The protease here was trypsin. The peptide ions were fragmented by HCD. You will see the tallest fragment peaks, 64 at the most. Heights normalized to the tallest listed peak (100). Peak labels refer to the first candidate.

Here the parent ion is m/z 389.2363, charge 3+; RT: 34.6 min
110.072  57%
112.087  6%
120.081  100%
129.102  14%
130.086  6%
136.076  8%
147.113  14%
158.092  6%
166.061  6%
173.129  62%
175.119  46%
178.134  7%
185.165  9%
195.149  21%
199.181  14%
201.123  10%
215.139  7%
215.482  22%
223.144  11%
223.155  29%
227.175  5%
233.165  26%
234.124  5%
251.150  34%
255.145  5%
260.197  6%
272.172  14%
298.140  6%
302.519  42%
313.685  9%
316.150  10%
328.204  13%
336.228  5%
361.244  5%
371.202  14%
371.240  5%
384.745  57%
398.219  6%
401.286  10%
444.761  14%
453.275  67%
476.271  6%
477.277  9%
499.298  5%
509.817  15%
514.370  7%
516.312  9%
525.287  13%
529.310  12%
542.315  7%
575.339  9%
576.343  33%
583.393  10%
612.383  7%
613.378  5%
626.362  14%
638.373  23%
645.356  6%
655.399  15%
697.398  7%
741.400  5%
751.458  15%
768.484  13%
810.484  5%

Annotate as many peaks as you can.
175.119 is y1 +R | 272.172 is y2 +P | 542.315 is y4 +NR | 655.399 is y5 +L | 328.204 is y5^2 | 768.484 is y6 +L | 384.745 is y6^2 | 453.275 is y7^2 +H | 302.519 is y7^3 | 509.817 is y8^2 +L | 398.219 is b3 +FLH | 158.092 is y1-17 | 255.145 is y2-17 | 525.287 is y4-17 | 638.373 is y5-17 | 751.458 is y6-17 | 444.761 is y7-17^2 | 233.165 is a2 | 199.181 is internal-LL-28 | 223.155 is internal-LH-28 | 227.175 is internal-LL | 251.150 is internal-LH | 110.072 is immonium H | 112.087 is immonium R-17 | 120.081 is immonium F

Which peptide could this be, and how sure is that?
{"FLHLLNRPR": 0.99}